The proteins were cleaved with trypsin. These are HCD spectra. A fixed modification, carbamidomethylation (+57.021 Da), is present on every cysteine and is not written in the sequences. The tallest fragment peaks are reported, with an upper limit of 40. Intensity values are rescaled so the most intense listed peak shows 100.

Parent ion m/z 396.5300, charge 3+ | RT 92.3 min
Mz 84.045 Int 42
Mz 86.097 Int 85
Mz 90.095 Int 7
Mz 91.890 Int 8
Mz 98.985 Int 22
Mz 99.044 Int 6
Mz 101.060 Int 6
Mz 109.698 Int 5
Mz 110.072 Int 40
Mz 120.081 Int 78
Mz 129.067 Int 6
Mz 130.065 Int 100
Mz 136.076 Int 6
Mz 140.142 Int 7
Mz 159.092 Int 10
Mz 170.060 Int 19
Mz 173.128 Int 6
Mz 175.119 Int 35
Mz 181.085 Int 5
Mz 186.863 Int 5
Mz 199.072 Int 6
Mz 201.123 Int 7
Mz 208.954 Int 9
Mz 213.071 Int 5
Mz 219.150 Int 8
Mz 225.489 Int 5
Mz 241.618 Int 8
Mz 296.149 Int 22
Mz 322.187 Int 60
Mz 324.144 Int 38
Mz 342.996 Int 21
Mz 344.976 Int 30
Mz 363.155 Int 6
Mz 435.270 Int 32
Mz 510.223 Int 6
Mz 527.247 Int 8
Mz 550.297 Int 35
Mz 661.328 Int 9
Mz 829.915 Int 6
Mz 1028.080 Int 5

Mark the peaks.
175.119 [y(1) +R], 322.187 [y(2) +F], 435.270 [y(3) +L], 550.297 [y(4) +D], 324.144 [b(2) +HW], 510.223 [b(3) +W], 661.328 [y(5)-NH3], 296.149 [a(2)], 84.045 [immonium Q-NH3], 86.097 [immonium L/I], 110.072 [immonium H], 120.081 [immonium F], 159.092 [immonium W]

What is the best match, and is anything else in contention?
* HWWQDLFR | firm

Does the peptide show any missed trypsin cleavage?
No missed sites.

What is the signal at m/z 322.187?
For m/z 322.187, the assignment is y(2): the last 2 residues (FR), charge 1+.

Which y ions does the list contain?
y1, y2, y3 and y4.